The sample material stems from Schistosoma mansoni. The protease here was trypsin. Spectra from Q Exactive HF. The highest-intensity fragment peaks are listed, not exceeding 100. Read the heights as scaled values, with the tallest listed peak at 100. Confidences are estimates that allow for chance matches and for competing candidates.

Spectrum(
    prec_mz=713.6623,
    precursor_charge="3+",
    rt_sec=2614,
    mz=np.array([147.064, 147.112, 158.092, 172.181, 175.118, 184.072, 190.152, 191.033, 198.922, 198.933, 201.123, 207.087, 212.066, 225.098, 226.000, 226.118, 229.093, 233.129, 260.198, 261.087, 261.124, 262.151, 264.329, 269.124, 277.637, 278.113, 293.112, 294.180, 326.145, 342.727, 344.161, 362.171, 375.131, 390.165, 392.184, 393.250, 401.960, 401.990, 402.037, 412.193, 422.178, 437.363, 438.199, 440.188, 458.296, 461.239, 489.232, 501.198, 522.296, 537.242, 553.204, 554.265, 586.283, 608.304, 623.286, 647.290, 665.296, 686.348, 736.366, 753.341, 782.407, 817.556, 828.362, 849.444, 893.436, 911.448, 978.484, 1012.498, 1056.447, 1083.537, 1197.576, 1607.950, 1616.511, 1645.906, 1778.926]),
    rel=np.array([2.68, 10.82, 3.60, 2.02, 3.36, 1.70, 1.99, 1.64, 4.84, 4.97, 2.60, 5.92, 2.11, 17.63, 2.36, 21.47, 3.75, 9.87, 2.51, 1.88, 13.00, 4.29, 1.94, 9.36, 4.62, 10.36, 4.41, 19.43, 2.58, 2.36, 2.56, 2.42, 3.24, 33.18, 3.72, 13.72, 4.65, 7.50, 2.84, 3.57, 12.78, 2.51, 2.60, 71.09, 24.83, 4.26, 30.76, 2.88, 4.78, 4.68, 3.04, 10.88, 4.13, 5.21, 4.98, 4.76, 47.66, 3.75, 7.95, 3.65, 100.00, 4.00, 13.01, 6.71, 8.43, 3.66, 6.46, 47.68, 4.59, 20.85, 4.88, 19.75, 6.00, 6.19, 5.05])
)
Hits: {"HSTNPQYNNATEPYEVFK": "99%"}
Backbone bonds with an ion: 15 of 17
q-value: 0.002
Source protein: Cytochrome c oxidase subunit 5A, mitochondrial (A0A3Q0KPQ7)
Protein positions: 28-45
Species: Schistosoma mansoni
Precursor neutral mass: 2137.965 Da
Annotation: 147.112 -> y1, 294.180 -> y2, 393.250 -> y3, 522.296 -> y4, 782.407 -> y6, 911.448 -> y7, 1012.498 -> y8, 1083.537 -> y9, 1197.576 -> y10, 225.098 -> b2, 326.145 -> b3, 440.188 -> b4, 537.242 -> b5, 269.124 -> b5²⁺, 665.296 -> b6, 828.362 -> b7, 1056.447 -> b9, 893.436 -> y7-H2O, 207.087 -> b2-H2O, 422.178 -> b4-H2O, 647.290 -> b6-H2O, 412.193 -> a4, 226.118 -> internal PQ, 229.093 -> internal NN, 233.129 -> internal PY-CO, 261.124 -> internal PY, 278.113 -> internal YN, 293.112 -> internal YE, 390.165 -> internal EPY, 392.184 -> internal YEV, 489.232 -> internal PYEV